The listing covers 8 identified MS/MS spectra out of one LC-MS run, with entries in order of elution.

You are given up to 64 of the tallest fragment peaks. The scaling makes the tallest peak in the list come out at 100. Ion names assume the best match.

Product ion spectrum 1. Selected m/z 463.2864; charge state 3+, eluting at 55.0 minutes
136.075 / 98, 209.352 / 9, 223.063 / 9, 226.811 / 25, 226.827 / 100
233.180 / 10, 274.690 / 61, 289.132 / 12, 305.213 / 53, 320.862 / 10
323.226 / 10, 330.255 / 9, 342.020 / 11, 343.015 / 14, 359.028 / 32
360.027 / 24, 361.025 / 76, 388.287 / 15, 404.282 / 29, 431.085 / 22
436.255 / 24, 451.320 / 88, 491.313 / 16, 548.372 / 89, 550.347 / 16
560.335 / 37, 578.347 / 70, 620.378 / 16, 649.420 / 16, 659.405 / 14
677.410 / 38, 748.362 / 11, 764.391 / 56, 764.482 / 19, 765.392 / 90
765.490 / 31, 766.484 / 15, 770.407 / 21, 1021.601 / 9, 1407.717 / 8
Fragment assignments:
- 136.075: imm. Y
- 274.690: y_2^2+
- 305.213: whole tag
- 404.282: b_1
- 451.320: y_1
- 491.313: b_2
- 548.372: y_2
- 550.347: a_3
- 560.335: b_3-18
- 578.347: b_3
- 649.420: a_4
- 659.405: b_4-18
- 677.410: b_4
Peptide call: [+304.2071]-VSSVYPK[+304.2071] (very strong)
Modifications: a TMTpro tag on the N-terminus and a TMTpro tag on K7 | Bond coverage: 6 of 6

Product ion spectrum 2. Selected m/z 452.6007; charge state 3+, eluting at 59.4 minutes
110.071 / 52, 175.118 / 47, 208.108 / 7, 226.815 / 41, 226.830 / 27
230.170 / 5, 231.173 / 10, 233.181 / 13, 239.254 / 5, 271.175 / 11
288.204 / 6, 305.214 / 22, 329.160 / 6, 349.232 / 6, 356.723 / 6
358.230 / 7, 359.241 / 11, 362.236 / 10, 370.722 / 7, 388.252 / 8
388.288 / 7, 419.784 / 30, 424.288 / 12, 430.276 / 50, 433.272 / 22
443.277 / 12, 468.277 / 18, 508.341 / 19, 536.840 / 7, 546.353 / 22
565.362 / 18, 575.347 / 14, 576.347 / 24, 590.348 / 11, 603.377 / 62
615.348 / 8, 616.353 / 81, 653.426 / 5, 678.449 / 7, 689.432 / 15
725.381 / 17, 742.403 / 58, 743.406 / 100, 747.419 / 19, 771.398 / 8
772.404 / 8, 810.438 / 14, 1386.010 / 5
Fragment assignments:
- 110.071: imm. H
- 175.118: y_1
- 271.175: y_2-17
- 288.204: y_2
- 305.214: whole tag
- 329.160: internal WAA
- 359.241: y_3
- 362.236: b_1
- 370.722: b_5^2+
- 430.276: y_4
- 433.272: b_2
- 546.353: b_3
- 603.377: b_4
- 616.353: y_5
- 810.438: y_7
Peptide call: [+304.2071]-GALGHWAAIR (very strong)
Modifications: a TMTpro tag on the N-terminus | Bond coverage: 9 of 9

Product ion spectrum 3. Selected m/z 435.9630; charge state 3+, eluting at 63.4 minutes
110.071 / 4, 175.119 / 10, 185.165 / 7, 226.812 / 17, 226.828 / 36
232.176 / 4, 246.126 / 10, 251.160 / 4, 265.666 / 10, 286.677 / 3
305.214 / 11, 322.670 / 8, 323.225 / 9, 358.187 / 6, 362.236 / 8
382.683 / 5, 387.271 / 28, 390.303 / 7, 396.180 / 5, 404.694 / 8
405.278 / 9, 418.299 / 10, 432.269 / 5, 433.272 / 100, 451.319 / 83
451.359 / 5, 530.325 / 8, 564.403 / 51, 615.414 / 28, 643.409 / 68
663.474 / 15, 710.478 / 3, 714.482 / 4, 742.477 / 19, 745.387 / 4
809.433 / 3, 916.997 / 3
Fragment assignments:
- 305.214: whole tag
- 362.236: b_1
- 405.278: a_2
- 433.272: b_2
- 451.319: y_1
- 530.325: b_3
- 564.403: y_2
- 615.414: a_4
- 643.409: b_4
- 663.474: y_3
- 714.482: a_5
- 742.477: b_5
Peptide call: [+304.2071]-GAPIVIK[+304.2071] (very strong)
Modifications: a TMTpro tag on the N-terminus and a TMTpro tag on K7 | Bond coverage: 6 of 6

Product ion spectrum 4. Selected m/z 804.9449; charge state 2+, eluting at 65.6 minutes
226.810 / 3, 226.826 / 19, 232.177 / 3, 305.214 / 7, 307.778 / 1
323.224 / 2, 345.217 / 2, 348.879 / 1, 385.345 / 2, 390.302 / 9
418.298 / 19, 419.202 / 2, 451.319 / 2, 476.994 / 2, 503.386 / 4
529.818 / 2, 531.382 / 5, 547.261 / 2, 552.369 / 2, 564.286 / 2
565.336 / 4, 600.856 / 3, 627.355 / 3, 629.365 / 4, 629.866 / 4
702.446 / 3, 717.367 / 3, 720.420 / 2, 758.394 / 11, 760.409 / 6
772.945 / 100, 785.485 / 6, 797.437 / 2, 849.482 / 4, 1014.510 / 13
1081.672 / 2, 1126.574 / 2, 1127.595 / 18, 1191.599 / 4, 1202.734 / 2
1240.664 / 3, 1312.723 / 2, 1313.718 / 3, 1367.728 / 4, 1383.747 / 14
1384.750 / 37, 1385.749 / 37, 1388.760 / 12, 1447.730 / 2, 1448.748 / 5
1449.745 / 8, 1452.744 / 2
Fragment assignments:
- 305.214: whole tag
- 390.302: a_1
- 418.298: b_1
- 419.202: y_4-17
- 503.386: a_2
- 531.382: b_2
- 547.261: y_6-17
- 564.286: y_6
- 702.446: b_5
- 760.409: y_8
- 772.945: parent-64^2+
- 785.485: b_6-64
- 849.482: b_6
- 1014.510: y_12-64
- 1127.595: y_13-64
- 1191.599: y_13
Peptide call: [+304.2071]-IIGGGM[+15.9949]PVGAFGGR (strong)
Modifications: a TMTpro tag on the N-terminus and oxidation on M6 | Bond coverage: 5 of 13

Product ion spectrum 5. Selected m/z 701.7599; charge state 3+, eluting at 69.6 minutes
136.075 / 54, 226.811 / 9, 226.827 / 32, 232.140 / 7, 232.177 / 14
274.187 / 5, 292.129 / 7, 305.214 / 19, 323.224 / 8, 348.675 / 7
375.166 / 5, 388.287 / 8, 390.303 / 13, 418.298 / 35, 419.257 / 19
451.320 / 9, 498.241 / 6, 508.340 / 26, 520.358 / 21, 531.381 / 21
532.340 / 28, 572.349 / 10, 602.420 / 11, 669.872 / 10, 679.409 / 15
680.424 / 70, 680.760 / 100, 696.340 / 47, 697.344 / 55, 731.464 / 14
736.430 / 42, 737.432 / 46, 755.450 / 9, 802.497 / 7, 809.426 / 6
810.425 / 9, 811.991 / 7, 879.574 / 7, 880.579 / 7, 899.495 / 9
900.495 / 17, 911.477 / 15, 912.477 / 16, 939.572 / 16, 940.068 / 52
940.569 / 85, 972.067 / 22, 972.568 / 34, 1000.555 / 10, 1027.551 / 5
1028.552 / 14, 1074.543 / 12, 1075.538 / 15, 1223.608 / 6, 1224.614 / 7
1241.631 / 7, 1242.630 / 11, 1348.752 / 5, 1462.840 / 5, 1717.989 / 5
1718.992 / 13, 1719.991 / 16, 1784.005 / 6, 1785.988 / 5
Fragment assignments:
- 305.214: whole tag
- 390.303: a_1
- 418.298: b_1
- 451.320: y_1
- 508.340: y_2
- 520.358: y_4^2+
- 531.381: b_2
- 602.420: b_3
- 680.424: parent-64^3+
- 680.760: parent-64^3+ isotope
- 731.464: b_4
- 802.497: b_5
- 1000.555: b_7-64
Peptide call: [+304.2071]-LIAEAM[+15.9949]DK[+304.2071]VGK[+304.2071] (strong)
Modifications: a TMTpro tag on the N-terminus, oxidation on M6, a TMTpro tag on K8 and a TMTpro tag on K11 | Bond coverage: 8 of 10

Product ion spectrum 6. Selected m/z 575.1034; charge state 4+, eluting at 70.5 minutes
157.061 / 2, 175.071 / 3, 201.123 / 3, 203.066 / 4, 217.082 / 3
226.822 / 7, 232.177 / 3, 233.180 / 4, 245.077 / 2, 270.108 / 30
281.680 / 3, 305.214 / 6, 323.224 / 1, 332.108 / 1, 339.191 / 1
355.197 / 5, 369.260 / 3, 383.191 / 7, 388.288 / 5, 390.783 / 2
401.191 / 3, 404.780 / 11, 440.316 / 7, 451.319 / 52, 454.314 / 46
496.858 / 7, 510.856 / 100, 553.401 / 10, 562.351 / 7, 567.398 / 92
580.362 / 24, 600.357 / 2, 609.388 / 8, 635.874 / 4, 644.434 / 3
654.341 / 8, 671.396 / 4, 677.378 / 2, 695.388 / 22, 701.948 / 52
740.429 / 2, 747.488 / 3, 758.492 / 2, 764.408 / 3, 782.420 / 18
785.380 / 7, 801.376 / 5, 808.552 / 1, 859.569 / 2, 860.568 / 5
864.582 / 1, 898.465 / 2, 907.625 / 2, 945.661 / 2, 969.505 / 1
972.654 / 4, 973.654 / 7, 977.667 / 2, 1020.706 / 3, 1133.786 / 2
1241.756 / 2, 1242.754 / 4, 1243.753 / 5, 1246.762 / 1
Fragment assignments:
- 175.071: internal SD-28
- 201.123: internal LS
- 203.066: internal SD
- 217.082: internal DE-28
- 245.077: internal DE
- 270.108: internal PGD
- 281.680: y_2-18^2+
- 305.214: whole tag
- 332.108: internal SDE
- 339.191: y_3-18^2+
- 369.260: b_1^2+
- 383.191: internal LPGD
- 404.780: b_2^2+
- 451.319: y_1
- 454.314: b_3^2+
- 510.856: b_4^2+
- 562.351: y_2-18
- 567.398: b_5^2+
- 580.362: y_2
- 644.434: b_7^2+
- 677.378: y_3-18
- 695.388: y_3
- 701.948: b_8^2+
- 758.492: b_9^2+
- 764.408: y_4-18
- 782.420: y_4
- 808.552: b_2
- 907.625: b_3
- 1020.706: b_4
- 1133.786: b_5
Peptide call: [+304.2071]-K[+304.2071]AVLLPGDLSDEK[+304.2071] (very strong)
Modifications: a TMTpro tag on the N-terminus, a TMTpro tag on K1 and a TMTpro tag on K13 | Bond coverage: 11 of 12
Probable co-eluting peptide: [+304.2071]-YADMLAM[+15.9949]SAK[+304.2071], charge 3, m/z 575.64; its peaks: y_3 609.388, b_3 654.341, b_4 785.380, b_5 898.465, b_6 969.505

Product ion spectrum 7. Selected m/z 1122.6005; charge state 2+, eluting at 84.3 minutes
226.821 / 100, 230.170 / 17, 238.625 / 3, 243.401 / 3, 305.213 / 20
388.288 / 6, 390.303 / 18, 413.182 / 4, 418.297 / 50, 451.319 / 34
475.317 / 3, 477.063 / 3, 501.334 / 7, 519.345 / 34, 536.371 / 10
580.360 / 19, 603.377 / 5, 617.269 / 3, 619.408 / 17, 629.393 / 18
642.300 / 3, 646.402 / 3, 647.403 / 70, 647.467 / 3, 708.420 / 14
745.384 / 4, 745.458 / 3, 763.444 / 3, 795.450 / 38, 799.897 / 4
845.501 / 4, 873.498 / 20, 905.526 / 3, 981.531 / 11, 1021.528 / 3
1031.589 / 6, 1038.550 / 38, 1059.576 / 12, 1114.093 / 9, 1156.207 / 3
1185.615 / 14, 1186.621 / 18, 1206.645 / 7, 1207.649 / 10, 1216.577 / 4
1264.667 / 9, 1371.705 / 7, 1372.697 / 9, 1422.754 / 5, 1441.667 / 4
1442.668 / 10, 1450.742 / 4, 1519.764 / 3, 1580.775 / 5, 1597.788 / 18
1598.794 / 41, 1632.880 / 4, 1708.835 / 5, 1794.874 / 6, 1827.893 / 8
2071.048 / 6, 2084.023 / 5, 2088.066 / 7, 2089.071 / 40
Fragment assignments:
- 305.213: whole tag
- 390.303: a_1
- 413.182: internal PEW
- 418.297: b_1
- 451.319: y_1
- 501.334: b_2-18
- 519.345: b_2
- 580.360: y_2
- 617.269: internal PEWFG
- 619.408: a_3
- 629.393: b_3-18
- 647.403: b_3
- 708.420: y_3
- 795.450: y_4
- 845.501: a_5
- 873.498: b_5
- 981.531: y_5
- 1021.528: y_6-17
- 1031.589: a_6
- 1038.550: y_6
- 1059.576: b_6
- 1114.093: parent-17^2+
- 1185.615: y_7
- 1186.621: y_7 isotope
- 1206.645: b_7
- 1207.649: b_7 isotope
- 1371.705: y_8
- 1372.697: y_8 isotope
- 1580.775: y_10-17
- 1597.788: y_10
- 1708.835: y_11-17
Peptide call: [+304.2071]-LTQPEWFGWSQEK[+304.2071] (very strong)
Modifications: a TMTpro tag on the N-terminus and a TMTpro tag on K13 | Bond coverage: 11 of 12

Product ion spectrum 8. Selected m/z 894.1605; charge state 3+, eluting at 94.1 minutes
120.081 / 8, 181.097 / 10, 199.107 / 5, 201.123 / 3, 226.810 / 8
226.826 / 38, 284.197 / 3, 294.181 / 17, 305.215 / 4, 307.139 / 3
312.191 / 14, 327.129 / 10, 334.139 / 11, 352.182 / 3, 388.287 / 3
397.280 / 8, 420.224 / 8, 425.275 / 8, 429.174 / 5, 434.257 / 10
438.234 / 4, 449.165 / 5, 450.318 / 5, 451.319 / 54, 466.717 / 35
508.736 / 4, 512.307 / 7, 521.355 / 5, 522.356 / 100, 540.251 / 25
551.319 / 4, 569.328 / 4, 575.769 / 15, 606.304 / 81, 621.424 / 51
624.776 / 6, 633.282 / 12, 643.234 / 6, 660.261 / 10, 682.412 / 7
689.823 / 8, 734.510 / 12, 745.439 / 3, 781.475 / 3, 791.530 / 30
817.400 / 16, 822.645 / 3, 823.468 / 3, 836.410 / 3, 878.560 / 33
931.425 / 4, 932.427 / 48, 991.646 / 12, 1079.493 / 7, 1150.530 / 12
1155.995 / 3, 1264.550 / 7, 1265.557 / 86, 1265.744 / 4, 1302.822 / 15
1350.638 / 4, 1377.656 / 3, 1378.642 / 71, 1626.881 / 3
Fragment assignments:
- 120.081: imm. F
- 181.097: internal PT-18
- 199.107: internal PT
- 201.123: internal LS
- 284.197: internal LVA
- 294.181: internal IPT-18
- 305.215: whole tag
- 312.191: internal IPT
- 327.129: internal DPN
- 334.139: internal DFA
- 425.275: internal IPTL
- 434.257: b_1
- 449.165: internal DFAD
- 451.319: y_1
- 512.307: internal PTLLS
- 522.356: y_2
- 569.328: internal PTLLSG
- 606.304: b_3
- 621.424: y_3
- 660.261: internal PNDFAD
- 734.510: y_4
- 791.530: y_5
- 817.400: b_5
- 878.560: y_6
- 932.427: b_6
- 991.646: y_7
- 1079.493: b_7
- 1150.530: b_8
- 1265.557: b_9
- 1302.822: y_10
- 1350.638: a_10
- 1378.642: b_10
Peptide call: [+304.2071]-EGDPNDFADIPTLLSGLVAK[+304.2071] (very strong)
Modifications: a TMTpro tag on the N-terminus and a TMTpro tag on K20 | Bond coverage: 15 of 19

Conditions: The proteins were cleaved with trypsin. Spectra from Orbitrap Fusion Lumos.